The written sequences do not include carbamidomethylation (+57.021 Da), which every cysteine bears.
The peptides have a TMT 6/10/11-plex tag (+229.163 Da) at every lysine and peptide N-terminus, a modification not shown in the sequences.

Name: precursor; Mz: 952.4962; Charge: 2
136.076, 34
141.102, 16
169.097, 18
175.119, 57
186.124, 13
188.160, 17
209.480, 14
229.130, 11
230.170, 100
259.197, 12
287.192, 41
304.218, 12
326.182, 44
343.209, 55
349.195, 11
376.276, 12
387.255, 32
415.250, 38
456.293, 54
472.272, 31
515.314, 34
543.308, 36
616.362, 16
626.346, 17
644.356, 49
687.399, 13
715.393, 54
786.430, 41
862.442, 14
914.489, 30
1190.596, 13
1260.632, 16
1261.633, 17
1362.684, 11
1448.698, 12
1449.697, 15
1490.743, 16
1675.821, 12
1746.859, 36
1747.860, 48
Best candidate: GQGATAAQQGGYEIPAR 99%
Mods: only the fixed ones; Mass error: +1.5 ppm; Share of listed intensity explained: 81%; Bond coverage: 12 of 16; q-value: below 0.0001; From protein: Kinesin light chain 4 (KLC4, Q9NSK0); Location: 194-210; Order not fixed by the main ion series: G10-E13, P15-A16
Fragment annotation:
175.119 y(1)
343.209 y(3)
456.293 y(4)
862.442 y(8)
1260.632 y(12)
287.192 b(1)
415.250 b(2)
472.272 b(3)
543.308 b(4)
644.356 b(5)
715.393 b(6)
786.430 b(7)
914.489 b(8)
1448.698 b(13)
229.130 y(2)-NH3
326.182 y(3)-NH3
626.346 b(5)-H2O
259.197 a(1)
387.255 a(2)
515.314 a(4)
616.362 a(5)
687.399 a(6)
141.102 internal PA-CO
169.097 internal PA
136.076 imm(Y)
230.170 tag ion
1261.633 y(12) iso1
1449.697 b(13) iso1

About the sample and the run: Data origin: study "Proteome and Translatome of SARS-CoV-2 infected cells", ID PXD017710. The sample derives from Homo sapiens. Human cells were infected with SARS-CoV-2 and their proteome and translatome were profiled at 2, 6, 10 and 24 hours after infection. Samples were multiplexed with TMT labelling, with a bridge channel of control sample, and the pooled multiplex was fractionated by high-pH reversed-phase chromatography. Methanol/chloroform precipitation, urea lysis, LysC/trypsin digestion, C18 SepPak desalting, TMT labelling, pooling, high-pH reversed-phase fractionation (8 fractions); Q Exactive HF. The sample: run type: fraction series; material: cells; fraction: 2. Peptides were generated by digestion with trypsin. Instrument: Q Exactive HF; fragmentation: HCD.